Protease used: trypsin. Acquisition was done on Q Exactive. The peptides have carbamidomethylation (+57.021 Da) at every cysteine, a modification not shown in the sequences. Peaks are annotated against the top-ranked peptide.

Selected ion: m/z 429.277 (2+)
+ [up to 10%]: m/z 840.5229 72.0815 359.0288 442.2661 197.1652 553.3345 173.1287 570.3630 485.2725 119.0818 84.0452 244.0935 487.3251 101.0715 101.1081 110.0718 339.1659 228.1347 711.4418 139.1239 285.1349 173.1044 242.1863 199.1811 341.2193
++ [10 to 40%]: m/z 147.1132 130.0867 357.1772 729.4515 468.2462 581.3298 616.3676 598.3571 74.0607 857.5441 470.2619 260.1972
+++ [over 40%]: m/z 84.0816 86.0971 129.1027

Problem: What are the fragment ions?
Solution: 147.1132 (y1+ +K) | 260.1972 (y2+ +I) | 487.3251 (y4+ +NL) | 616.3676 (y5+ +E) | 729.4515 (y6+ +L) | 242.1863 (b2+ +KL) | 485.2725 (b4+ +EN) | 598.3571 (b5+ +L) | 711.4418 (b6+ +I) | 129.1027 (y1-H2O+) | 130.0867 (y1-NH3+) | 468.2462 (b4-NH3+) | 581.3298 (b5-NH3+) | 101.1081 (a1+) | 570.3630 (a5+) | 857.5441 (precursor+) | 228.1347 (int. NL) | 244.0935 (int. EN) | 339.1659 (int. LEN-H2O) | 341.2193 (int. NLI) | 357.1772 (int. LEN) | 470.2619 (int. LENL) | 84.0452 (imm(E-H2O)) | 84.0816 (imm(K-NH3)) | 86.0971 (imm(L/I))

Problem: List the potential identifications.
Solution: KLENLIK (98%)

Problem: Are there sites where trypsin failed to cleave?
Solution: 1 missed: after K1.

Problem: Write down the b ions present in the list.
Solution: b2, b4, b5 and b6.

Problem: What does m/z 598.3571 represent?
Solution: m/z 598.3571 is b5+: the first 5 residues (KLENL), charge 1+.